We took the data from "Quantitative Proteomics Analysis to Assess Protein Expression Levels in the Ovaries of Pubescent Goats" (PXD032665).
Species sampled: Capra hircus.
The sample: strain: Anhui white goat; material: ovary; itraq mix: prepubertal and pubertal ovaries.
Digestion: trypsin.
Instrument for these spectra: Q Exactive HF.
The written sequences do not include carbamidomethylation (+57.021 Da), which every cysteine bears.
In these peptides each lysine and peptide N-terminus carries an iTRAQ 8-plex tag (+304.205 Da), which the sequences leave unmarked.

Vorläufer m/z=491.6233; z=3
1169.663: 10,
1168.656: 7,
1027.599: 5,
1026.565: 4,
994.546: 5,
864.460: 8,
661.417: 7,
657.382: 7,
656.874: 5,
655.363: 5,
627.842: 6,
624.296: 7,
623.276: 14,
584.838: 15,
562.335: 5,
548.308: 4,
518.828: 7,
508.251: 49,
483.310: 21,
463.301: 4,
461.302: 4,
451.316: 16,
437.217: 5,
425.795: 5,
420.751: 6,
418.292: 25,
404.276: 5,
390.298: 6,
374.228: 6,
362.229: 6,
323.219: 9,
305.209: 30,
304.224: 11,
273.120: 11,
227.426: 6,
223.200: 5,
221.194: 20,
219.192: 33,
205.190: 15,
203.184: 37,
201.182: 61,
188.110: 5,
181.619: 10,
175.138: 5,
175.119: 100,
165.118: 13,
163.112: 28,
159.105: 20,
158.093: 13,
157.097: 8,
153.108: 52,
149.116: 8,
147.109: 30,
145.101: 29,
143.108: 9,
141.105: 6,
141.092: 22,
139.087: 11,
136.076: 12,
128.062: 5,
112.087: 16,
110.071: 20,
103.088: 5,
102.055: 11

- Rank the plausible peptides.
  - IKDAFDR	high, 95%

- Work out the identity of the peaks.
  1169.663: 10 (?),
1168.656: 7 (?),
1027.599: 5 (?),
1026.565: 4 (?),
994.546: 5 (?),
864.460: 8 (?),
661.417: 7 (?),
657.382: 7 (?),
656.874: 5 (?),
655.363: 5 (?),
627.842: 6 (?),
624.296: 7 (?),
623.276: 14 (y5),
584.838: 15 (?),
562.335: 5 (?),
548.308: 4 (?),
518.828: 7 (b4(2+)),
508.251: 49 (y4),
483.310: 21 (b3(2+)),
463.301: 4 (?),
461.302: 4 (?),
451.316: 16 (?),
437.217: 5 (y3),
425.795: 5 (b2(2+)),
420.751: 6 (?),
418.292: 25 (b1),
404.276: 5 (?),
390.298: 6 (a1),
374.228: 6 (?),
362.229: 6 (?),
323.219: 9 (?),
305.209: 30 (cleaved tag),
304.224: 11 (?),
273.120: 11 (y2-17),
227.426: 6 (?),
223.200: 5 (?),
221.194: 20 (?),
219.192: 33 (?),
205.190: 15 (?),
203.184: 37 (?),
201.182: 61 (?),
188.110: 5 (?),
181.619: 10 (?),
175.138: 5 (?),
175.119: 100 (y1),
165.118: 13 (?),
163.112: 28 (?),
159.105: 20 (?),
158.093: 13 (y1-17),
157.097: 8 (?),
153.108: 52 (?),
149.116: 8 (?),
147.109: 30 (?),
145.101: 29 (?),
143.108: 9 (?),
141.105: 6 (?),
141.092: 22 (?),
139.087: 11 (?),
136.076: 12 (?),
128.062: 5 (?),
112.087: 16 (immonium R-17),
110.071: 20 (?),
103.088: 5 (?),
102.055: 11 (?)